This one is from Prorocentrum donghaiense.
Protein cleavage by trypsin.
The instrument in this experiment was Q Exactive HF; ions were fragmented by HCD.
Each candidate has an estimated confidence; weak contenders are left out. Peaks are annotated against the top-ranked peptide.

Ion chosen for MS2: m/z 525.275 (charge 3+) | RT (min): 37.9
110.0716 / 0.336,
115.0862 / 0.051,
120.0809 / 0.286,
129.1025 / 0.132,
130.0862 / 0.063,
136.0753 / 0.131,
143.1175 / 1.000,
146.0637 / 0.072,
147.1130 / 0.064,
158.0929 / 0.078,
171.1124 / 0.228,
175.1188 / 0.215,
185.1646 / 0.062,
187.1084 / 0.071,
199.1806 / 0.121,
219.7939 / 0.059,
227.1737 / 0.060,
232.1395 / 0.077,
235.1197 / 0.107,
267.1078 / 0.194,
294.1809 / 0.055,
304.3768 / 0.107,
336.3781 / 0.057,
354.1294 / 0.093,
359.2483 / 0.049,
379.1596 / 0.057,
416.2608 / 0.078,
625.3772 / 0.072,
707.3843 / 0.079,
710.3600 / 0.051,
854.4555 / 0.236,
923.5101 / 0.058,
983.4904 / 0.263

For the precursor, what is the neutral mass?
With 1.00728 as the proton mass, (m/z − 1.00728) × 3 = 1572.803 Da.

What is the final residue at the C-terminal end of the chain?
Arginine (R).

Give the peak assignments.
a2 (143.12), immonium H (110.07), immonium F (120.08), y8 (983.49), y7 (854.46), b2 (171.11), y1 (175.12), int. HE (267.11), immonium Y (136.08), int. PH (235.12), y6 (707.38), y4 (416.26), y1-NH3 (158.09), y2 (232.14), int. VS (187.11)

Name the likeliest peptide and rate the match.
GLVSPHEFYQAIGR
Confidence in the match: 99%